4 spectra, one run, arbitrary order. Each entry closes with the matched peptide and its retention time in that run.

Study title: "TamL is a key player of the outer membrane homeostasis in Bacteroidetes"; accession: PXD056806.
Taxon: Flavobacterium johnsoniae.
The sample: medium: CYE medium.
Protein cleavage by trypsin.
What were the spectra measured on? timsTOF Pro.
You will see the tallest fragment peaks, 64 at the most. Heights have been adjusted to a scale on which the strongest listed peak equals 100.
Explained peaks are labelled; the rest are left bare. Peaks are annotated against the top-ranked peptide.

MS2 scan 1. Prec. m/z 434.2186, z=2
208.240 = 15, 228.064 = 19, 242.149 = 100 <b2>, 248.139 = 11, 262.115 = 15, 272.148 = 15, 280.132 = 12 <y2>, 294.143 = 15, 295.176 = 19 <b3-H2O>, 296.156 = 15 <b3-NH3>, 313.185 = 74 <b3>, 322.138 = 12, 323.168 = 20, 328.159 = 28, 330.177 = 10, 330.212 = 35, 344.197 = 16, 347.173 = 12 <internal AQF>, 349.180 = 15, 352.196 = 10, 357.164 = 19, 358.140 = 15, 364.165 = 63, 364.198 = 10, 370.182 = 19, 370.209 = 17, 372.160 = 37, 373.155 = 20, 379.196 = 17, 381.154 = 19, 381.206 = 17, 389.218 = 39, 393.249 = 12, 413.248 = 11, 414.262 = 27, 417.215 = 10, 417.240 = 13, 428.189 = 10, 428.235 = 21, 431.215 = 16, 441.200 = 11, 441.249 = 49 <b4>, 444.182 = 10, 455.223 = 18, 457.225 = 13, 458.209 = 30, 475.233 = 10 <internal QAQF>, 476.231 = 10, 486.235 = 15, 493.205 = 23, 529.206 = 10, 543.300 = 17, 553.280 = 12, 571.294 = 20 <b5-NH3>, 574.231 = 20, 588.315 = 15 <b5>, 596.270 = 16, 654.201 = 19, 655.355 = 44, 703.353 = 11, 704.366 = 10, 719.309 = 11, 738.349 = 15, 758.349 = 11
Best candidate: LQAQFNF
ID confidence: 85%
Could also be: something else, 15%
Elution time: 67.3 minutes

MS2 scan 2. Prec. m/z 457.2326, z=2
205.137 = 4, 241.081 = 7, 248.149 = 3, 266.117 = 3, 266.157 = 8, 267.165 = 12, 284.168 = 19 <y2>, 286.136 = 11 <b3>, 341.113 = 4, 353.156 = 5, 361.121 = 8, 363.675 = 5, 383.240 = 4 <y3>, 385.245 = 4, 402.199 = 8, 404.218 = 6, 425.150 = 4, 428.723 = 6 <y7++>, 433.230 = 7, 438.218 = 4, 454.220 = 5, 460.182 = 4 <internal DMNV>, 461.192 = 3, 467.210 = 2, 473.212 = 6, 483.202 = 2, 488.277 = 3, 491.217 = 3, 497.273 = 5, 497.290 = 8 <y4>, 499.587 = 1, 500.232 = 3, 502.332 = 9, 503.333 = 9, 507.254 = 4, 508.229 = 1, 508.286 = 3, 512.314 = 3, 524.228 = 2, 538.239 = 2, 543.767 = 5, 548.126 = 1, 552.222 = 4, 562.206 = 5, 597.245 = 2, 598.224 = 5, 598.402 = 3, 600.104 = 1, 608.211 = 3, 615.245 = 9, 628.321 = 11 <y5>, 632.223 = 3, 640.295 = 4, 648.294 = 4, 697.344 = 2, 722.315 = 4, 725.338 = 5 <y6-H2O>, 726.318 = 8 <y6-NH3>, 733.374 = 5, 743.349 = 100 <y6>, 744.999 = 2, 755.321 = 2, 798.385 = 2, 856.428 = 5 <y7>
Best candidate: GLDMNVHK
ID confidence: 99%
Elution time: 16.6 minutes

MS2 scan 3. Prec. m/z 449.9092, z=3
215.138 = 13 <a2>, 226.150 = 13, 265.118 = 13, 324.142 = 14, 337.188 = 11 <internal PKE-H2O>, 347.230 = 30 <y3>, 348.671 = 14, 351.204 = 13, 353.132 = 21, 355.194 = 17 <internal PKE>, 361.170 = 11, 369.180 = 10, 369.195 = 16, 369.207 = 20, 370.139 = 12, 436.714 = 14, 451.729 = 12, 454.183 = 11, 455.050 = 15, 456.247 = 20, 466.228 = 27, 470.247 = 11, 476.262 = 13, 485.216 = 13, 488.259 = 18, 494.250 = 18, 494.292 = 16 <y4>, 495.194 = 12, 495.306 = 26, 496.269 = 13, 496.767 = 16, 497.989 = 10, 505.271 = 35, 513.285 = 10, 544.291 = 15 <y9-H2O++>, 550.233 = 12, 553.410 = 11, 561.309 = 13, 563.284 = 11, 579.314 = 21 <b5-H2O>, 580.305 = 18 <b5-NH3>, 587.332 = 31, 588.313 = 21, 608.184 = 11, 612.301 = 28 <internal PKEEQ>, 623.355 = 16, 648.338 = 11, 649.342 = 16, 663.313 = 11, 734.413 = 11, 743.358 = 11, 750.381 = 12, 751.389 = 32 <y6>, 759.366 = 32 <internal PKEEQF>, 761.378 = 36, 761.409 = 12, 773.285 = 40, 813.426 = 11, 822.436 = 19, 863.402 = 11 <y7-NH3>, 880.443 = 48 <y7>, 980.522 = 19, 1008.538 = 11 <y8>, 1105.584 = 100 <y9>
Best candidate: ELPKEEQFVTK
ID confidence: 99%
Elution time: 30.9 minutes

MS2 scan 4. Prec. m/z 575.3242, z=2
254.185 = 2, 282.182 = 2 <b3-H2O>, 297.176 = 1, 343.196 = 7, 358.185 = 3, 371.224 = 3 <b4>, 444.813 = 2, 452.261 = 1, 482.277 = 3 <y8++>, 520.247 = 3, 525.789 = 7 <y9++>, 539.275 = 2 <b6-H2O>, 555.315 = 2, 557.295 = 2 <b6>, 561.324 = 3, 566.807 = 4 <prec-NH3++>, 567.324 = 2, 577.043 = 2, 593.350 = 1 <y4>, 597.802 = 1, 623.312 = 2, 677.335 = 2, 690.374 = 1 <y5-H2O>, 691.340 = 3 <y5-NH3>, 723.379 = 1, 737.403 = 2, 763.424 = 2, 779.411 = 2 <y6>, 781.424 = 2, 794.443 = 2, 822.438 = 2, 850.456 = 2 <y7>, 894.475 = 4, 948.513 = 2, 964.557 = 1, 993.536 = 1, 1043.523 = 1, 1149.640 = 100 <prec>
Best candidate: VSLAADVYRR
ID confidence: 99%
Elution time: 32.3 minutes